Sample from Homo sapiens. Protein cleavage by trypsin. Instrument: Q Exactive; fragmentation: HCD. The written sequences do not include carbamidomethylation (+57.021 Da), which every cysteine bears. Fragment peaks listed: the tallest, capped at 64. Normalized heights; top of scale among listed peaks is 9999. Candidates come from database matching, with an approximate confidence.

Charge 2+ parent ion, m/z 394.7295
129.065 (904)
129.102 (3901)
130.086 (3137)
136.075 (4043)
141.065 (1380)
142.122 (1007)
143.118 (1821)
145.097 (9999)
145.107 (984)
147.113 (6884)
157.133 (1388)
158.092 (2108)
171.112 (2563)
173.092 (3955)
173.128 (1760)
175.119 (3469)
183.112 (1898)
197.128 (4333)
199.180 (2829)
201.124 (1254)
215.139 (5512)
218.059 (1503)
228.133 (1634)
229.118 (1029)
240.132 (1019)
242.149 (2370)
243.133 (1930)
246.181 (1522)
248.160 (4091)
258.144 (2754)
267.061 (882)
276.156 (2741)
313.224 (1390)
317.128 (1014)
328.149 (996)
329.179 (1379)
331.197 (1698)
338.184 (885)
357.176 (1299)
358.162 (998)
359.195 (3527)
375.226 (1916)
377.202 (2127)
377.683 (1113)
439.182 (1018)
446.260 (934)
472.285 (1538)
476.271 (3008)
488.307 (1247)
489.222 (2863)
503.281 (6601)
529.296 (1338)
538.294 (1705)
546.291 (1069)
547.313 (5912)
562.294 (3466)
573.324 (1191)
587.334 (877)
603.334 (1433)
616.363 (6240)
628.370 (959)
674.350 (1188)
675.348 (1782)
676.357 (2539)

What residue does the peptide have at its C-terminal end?
Residue: lysine (K).

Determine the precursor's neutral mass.
First m/z − 1.00728, then × 2: 787.444 Da.

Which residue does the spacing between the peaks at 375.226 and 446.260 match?
The residue mass of alanine (A) is 71.037, which matches the gap of 71.034.

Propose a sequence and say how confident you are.
TAIGAVEK, probability 99%

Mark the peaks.
- 129.102: y1-H2O
- 130.086: y1-NH3
- 145.097: a2
- 147.113: y1
- 173.092: b2
- 228.133: int. GAV
- 242.149: int. AIG
- 258.144: y2-H2O
- 276.156: y2
- 357.176: int. GAVE
- 375.226: y3
- 446.260: y4
- 503.281: y5
- 616.363: y6

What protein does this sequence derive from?
Transmembrane and coiled-coil domain-containing protein 3 (TMCO3, Q6UWJ1), residues 73 to 80.